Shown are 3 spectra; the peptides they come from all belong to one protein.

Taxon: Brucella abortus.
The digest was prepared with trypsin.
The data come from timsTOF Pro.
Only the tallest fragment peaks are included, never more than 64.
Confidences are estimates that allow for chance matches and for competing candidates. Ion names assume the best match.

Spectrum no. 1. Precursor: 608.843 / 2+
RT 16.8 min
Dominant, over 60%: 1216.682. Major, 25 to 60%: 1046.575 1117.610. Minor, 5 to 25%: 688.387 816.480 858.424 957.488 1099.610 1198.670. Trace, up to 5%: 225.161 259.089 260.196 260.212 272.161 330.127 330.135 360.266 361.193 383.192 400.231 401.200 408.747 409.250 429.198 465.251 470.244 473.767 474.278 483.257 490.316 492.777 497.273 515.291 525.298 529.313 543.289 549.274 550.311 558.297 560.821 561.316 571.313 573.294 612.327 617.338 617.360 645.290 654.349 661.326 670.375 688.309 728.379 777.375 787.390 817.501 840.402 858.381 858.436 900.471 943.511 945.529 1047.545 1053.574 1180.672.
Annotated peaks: 260.196 (y2), 617.360 (y5), 688.387 (y6), 816.480 (y7), 408.747 (y7(2+)), 945.529 (y8), 1046.575 (y9), 1117.610 (y10), 272.161 (b3), 401.200 (b4), 858.424 (b8), 957.488 (b9), 670.375 (y6-H2O), 400.231 (y7-NH3(2+)), 1099.610 (y10-H2O), 550.311 (y10-H2O(2+)), 383.192 (b4-H2O), 840.402 (b8-H2O), 470.244 (b9-H2O(2+)), 1216.682 (precursor), 429.198 (int. AEEV)
Plausible peptides:
  VATEKAEEVLK, probability 99%

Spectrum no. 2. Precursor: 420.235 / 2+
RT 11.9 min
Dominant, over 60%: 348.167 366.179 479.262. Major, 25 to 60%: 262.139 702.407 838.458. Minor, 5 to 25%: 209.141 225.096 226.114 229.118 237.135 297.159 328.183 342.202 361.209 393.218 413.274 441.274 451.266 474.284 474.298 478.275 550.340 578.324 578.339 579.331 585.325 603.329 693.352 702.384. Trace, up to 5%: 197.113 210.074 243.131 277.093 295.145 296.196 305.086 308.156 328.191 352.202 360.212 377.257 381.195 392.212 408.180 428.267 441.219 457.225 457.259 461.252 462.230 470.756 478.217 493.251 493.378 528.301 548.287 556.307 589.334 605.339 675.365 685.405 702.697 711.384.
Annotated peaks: 262.139 (y2), 361.209 (y3), 474.298 (y4), 603.329 (y5), 702.407 (y6), 237.135 (b2), 366.179 (b3), 479.262 (b4), 578.324 (b5), 693.352 (b6), 457.259 (y4-NH3), 585.325 (y5-H2O), 348.167 (b3-H2O), 461.252 (b4-H2O), 209.141 (a2), 451.266 (a4), 229.118 (int. VE), 342.202 (int. VEL), 441.274 (int. VELV)
Plausible peptides:
  HVELVDK, probability 99%

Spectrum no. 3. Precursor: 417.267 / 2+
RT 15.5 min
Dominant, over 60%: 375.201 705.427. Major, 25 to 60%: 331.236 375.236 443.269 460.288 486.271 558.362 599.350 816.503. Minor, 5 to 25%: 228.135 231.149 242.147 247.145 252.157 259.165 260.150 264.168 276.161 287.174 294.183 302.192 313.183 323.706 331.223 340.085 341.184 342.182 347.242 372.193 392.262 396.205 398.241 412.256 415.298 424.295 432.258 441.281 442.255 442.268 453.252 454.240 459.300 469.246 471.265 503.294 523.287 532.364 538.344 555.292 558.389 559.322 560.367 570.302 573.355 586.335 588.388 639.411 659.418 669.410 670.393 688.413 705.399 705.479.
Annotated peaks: 331.236 (y3), 459.300 (y4), 558.362 (y5), 705.427 (y6), 375.236 (b3), 503.294 (b4), 252.157 (b4(2+)), 441.281 (y4-H2O), 442.268 (y4-NH3), 688.413 (y6-NH3), 486.271 (b4-NH3), 599.350 (b5-NH3), 669.410 (b6-H2O), 670.393 (b6-NH3), 347.242 (a3), 375.201 (int. FVQ), 412.256 (int. VQLA)
Plausible peptides:
  KFVQLAK, probability 95%

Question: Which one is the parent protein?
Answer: enoyl-CoA hydratase (fadB, Q578S1).

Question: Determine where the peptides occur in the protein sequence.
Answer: VATEKAEEVLK (422-432), HVELVDK (581-587), KFVQLAK (691-697).

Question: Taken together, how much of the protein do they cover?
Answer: The covered part amounts to 25 of 738 residues (3%).